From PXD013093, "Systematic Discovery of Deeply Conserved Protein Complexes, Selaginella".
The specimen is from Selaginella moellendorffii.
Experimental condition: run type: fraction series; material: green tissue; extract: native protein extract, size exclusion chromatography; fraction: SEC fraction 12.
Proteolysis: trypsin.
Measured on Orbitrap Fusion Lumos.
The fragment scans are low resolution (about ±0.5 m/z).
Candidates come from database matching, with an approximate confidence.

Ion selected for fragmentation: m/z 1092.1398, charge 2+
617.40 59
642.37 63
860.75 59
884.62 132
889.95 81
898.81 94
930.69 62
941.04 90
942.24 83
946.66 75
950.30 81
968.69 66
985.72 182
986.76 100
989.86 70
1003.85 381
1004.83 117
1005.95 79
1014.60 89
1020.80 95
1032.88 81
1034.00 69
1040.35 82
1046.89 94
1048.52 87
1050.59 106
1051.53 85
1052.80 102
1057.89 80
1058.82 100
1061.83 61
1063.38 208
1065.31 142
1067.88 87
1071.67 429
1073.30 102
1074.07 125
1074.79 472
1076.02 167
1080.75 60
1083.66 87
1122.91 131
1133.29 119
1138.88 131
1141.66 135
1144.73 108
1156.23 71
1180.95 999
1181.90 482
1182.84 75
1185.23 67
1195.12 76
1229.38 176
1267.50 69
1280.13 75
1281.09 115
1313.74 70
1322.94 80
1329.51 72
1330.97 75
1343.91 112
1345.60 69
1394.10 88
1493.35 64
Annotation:
y9-H2O: 968.69
b10-H2O: 985.72
b10: 1003.85
b10 isotope: 1004.83
y11: 1180.95
y11 isotope: 1181.90
y12: 1280.13
Ranking:
1) DALLSLGYAVPPSVLQILVSK (0.90)
Modified residues: none
Calculated mass: 2182.2613 Da
Error: +1.7 ppm
Intensity explained: 28%